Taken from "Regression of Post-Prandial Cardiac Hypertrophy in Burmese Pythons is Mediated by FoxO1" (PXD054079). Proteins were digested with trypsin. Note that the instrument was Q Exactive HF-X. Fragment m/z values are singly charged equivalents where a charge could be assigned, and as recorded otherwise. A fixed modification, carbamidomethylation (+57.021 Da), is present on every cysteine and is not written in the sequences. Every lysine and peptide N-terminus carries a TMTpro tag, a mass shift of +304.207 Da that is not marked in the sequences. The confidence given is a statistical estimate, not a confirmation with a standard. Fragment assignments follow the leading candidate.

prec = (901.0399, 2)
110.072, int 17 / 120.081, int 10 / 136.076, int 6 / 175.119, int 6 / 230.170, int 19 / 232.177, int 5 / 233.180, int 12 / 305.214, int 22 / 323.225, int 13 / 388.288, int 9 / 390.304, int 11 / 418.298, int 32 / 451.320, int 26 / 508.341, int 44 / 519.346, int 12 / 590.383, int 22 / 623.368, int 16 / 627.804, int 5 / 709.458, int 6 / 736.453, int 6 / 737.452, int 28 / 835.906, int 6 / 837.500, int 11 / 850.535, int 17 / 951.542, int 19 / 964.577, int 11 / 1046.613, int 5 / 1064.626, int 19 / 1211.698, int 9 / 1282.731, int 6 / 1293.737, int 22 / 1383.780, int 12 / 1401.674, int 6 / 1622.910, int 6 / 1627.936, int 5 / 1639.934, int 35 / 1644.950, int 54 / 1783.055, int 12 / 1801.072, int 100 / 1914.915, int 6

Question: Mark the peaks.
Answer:
ion	m/z
y1 +K	451.320
y2 +G	508.341
y3 +N[+0.9840]	623.368
y4 +L	736.453
y5 +T	837.500
y6 +N	951.542
y7 +I	1064.626
y8 +F	1211.698
y9 +A	1282.731
y10 +T	1383.780
b1 +L	418.298
b2 +T	519.346
b3 +A	590.383
b4 +F	737.452
b5 +I	850.535
b6 +N	964.577
b9 +TLN[+0.9840]	1293.737
y7-H2O	1046.613
a1	390.304
a4	709.458
p	1801.072
Imm-F	120.081
cleaved tag	305.214

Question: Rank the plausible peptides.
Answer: LTAFINTLN[+0.9840]GK (very strong, 99%)

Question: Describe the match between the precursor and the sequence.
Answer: Calculation gives m/z 901.0394, hence an error of +0.6 ppm.

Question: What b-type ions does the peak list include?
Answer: b1, b2, b3, b4, b5, b6 and b9.